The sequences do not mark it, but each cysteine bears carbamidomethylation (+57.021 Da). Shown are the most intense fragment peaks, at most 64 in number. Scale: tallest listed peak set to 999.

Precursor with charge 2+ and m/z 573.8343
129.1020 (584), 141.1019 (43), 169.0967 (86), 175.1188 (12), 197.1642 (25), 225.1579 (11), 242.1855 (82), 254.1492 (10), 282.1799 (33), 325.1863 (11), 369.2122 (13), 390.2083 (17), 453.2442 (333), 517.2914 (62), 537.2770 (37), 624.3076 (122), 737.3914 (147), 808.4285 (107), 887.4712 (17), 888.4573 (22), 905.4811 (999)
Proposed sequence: IKPALSFSQR
Estimated probability: 0.99
Could also be: none in contention
Modified residues: none | Chemical formula: C52H87N15O14 | Error: -1.4 ppm | Matched intensity: 77% | Backbone bonds with an ion: 8 of 9 | Protein: Chymotrypsin-like protease CTRL-1 (CTRL, P40313) | Position in protein: 24-33 | Order not fixed by the main ion series: S8-Q9
Peak identities: 175.12 y(1), 390.21 y(3), 537.28 y(4), 624.31 y(5), 737.39 y(6), 808.43 y(7), 905.48 y(8), 453.24 y(8)++, 517.29 y(9)++, 242.19 b(2), 887.47 y(8)-H2O, 888.46 y(8)-NH3, 225.16 b(2)-NH3, 141.10 internal-PA-CO, 169.10 internal-PA, 282.18 internal-PAL, 369.21 internal-PALS

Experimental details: Species of origin: Homo sapiens. Precursor fragmentation: HCD.